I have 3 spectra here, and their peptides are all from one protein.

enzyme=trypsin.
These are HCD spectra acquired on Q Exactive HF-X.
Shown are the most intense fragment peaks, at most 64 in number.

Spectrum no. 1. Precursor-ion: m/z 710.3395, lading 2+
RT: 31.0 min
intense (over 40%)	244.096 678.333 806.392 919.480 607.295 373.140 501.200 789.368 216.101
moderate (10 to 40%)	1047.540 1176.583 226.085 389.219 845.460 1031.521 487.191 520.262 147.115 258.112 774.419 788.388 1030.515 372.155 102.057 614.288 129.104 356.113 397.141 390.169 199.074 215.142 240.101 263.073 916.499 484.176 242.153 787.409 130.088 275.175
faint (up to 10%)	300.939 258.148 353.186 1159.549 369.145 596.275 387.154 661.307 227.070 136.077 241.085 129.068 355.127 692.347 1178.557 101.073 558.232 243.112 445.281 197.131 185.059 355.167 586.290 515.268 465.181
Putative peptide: NEEQIQASMNQK
ID confidence: high, 99%
Lower-ranked matches: none in contention
Identified fragments: 147.12 is y1, 275.18 is y2, 389.22 is y3, 520.26 is y4, 607.30 is y5, 678.33 is y6, 806.39 is y7, 919.48 is y8, 1047.54 is y9, 1176.58 is y10, 244.10 is b2, 373.14 is b3, 501.20 is b4, 614.29 is b5, 129.10 is y1-H2O, 130.09 is y1-NH3, 258.15 is y2-NH3, 661.31 is y6-NH3, 788.39 is y7-H2O, 789.37 is y7-NH3, 1030.52 is y9-NH3, 515.27 is y9-H2O^2+, 1159.55 is y10-NH3, 226.09 is b2-H2O, 227.07 is b2-NH3, 355.13 is b3-H2O, 356.11 is b3-NH3, 484.18 is b4-NH3, 596.28 is b5-H2O, 216.10 is a2, 586.29 is a5, 240.10 is EQ-H2O internal, 242.15 is QI internal, 243.11 is NQ internal, 258.11 is EQ internal, 369.15 is EEQ-H2O internal, 387.15 is EEQ internal, 101.07 is imm Q, 102.06 is imm E
Apparently also in the isolation window: EIM[Oxidation]DAANNTGAAVK/2 at m/z 710.85, with 445.28 is y5, 774.42 is y8, 845.46 is y9, 916.50 is y10, 1031.52 is y11, 1178.56 is y12

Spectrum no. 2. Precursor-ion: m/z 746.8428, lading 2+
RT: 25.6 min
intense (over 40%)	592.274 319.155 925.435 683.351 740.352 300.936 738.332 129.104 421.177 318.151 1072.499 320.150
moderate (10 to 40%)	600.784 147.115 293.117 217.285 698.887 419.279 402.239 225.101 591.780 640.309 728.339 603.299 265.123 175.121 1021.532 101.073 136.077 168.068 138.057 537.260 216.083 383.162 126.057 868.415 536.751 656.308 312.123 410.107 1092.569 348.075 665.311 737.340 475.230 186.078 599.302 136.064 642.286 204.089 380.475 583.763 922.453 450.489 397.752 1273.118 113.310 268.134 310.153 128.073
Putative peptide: YEQFGQHQNGER
ID confidence: high, 99%
Lower-ranked matches: none in contention
Identified fragments: 175.12 is y1, 475.23 is y4, 603.30 is y5, 740.35 is y6, 868.42 is y7, 925.44 is y8, 1072.50 is y9, 536.75 is y9^2+, 600.78 is y10^2+, 665.31 is y11^2+, 293.12 is b2, 421.18 is b3, 591.78 is y10-H2O^2+, 592.27 is y10-NH3^2+, 656.31 is y11-H2O^2+, 265.12 is a2, 738.33 is parent-NH3^2+, 101.07 is imm Q, 136.08 is imm Y

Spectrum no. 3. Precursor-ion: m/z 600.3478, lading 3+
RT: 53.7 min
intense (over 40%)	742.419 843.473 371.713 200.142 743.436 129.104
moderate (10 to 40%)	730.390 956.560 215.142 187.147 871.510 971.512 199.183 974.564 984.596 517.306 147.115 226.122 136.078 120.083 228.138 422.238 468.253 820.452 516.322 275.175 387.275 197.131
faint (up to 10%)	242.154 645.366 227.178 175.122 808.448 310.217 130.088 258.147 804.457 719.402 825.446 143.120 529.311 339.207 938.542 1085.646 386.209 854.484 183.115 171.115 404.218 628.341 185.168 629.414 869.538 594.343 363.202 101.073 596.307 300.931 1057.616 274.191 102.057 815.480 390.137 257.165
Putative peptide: KLVMEELLTPQLEQK
ID confidence: high, 99%
Lower-ranked matches: none in contention
Identified fragments: 147.12 is y1, 275.18 is y2, 404.22 is y3, 517.31 is y4, 645.37 is y5, 742.42 is y6, 371.71 is y6^2+, 730.39 is b6, 843.47 is b7, 422.24 is b7^2+, 956.56 is b8, 1057.62 is b9, 529.31 is b9^2+, 129.10 is y1-H2O, 130.09 is y1-NH3, 257.17 is y2-H2O, 258.15 is y2-NH3, 386.21 is y3-H2O, 628.34 is y5-NH3, 363.20 is y6-NH3^2+, 228.14 is b4-NH3^2+, 938.54 is b8-H2O, 815.48 is a7, 594.34 is parent-H2O^3+, 187.15 is LT-CO internal, 197.13 is LT-H2O internal, 199.18 is LL-CO internal, 215.14 is LT internal, 226.12 is PQ internal, 227.18 is LL internal, 242.15 is QL internal, 339.21 is PQL internal, 390.14 is MEE internal, 468.25 is PQLE internal, 101.07 is imm Q, 102.06 is imm E

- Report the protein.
  ATP-dependent helicase/nuclease subunit A (addA, A0A7Z8G4J8, Carnobacterium divergens).

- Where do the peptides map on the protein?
  YEQFGQHQNGER (466-477), NEEQIQASMNQK (980-991), KLVMEELLTPQLEQK (1121-1135).

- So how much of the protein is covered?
  Covered: 39 of 1264 residues = 3%.